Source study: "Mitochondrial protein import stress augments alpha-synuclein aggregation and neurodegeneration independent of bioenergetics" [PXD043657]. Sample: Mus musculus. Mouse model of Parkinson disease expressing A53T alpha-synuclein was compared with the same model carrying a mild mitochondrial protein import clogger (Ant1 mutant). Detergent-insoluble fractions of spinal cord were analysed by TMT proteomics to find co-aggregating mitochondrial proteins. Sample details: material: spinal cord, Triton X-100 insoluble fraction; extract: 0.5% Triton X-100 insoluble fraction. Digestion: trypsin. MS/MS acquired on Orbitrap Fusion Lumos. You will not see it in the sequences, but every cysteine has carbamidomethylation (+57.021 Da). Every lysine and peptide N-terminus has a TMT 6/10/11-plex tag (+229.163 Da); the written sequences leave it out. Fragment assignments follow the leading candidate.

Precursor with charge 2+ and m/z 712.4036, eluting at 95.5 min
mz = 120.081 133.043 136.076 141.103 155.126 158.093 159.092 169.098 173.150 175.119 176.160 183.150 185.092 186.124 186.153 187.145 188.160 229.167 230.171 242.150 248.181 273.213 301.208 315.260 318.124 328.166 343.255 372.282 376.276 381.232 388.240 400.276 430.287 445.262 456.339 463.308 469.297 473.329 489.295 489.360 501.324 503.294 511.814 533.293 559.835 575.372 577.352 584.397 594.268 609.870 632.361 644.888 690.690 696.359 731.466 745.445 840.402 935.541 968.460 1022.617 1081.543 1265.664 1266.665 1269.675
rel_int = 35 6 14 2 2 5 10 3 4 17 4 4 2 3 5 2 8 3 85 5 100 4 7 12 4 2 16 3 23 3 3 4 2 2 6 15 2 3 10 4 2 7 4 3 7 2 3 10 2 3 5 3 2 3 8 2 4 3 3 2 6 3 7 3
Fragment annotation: y1 at 175.12; y5 at 594.27; y7 at 840.40; y8 at 968.46; y9 at 1081.54; b1 at 343.26; b2 at 456.34; b3 at 584.40; b4 at 731.47; y1-NH3 at 158.09; y2-NH3 at 318.12; a1 at 315.26; Imm-F at 120.08; Imm-C(cam) at 133.04; whole tag at 230.17
Likeliest peptide: LLQFVTGTCR - near certain
Modified residues: only the fixed ones
Calculated mass: 1422.7856 Da
Explained intensity: 40%
Order not shown by the fragments: T6-C9